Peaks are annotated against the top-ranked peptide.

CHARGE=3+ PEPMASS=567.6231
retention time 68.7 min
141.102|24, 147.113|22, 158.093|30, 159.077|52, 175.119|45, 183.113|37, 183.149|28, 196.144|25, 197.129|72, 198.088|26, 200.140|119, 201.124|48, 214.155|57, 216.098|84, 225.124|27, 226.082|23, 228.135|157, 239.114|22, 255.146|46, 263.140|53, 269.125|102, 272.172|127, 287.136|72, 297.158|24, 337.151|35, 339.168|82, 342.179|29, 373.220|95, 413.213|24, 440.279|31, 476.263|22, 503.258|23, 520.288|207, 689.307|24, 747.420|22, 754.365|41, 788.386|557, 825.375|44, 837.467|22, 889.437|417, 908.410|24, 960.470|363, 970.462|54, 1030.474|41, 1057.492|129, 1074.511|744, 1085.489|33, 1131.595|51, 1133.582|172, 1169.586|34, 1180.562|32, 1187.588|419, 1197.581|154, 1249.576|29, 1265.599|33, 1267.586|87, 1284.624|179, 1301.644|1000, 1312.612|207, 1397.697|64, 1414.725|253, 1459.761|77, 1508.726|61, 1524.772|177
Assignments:
- 175.119: y1 +R
- 272.172: y2 +P
- 373.220: y3 +T
- 520.288: y4 +F
- 788.386: y6 +HM
- 889.437: y7 +T
- 960.470: y8 +A
- 1074.511: y9 +N
- 1187.588: y10 +L
- 1301.644: y11 +N
- 1414.725: y12 +I
- 159.077: b2 +AS
- 287.136: b3 +Q
- 158.093: y1-NH3
- 255.146: y2-NH3
- 503.258: y4-NH3
- 1057.492: y9-NH3
- 1169.586: y10-H2O
- 1284.624: y11-NH3
- 1397.697: y12-NH3
- 1524.772: y13-H2O
- 269.125: b3-H2O
- 1508.726: b14-H2O
- 198.088: int. SQ-H2O
- 200.140: int. IN-CO
- 216.098: int. SQ
- 228.135: int. IN
- 239.114: int. TH
- 342.179: int. NLN
- 413.213: int. NLNA
Proposed sequence: ASQINLNATHMFTPR
Chance of being right: 0.99
Modifications: none; Molecular formula: C73H117N23O22S; Bond coverage: 12 of 14; Protein match: Aldehyde oxidase/xanthine dehydrogenase second molybdopterin binding domain-containing protein (g.35123, A0A1B6FMU0); Location: 107-121; Neutral mass: 1699.847 Da; Residues the ladder does not order: A1-S2, H10-M11

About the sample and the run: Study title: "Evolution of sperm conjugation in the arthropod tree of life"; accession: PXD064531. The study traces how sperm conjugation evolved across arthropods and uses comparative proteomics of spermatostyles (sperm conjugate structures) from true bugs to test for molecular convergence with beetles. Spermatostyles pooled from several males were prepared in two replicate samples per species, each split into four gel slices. Conditions of this sample: organism: Cuerna striata; material: spermatostyles (pooled from several males); extract: SDS-PAGE gel slice, in-gel tryptic digest; fraction: gel slice 2. enzyme=trypsin. These spectra were measured on Orbitrap Fusion Lumos.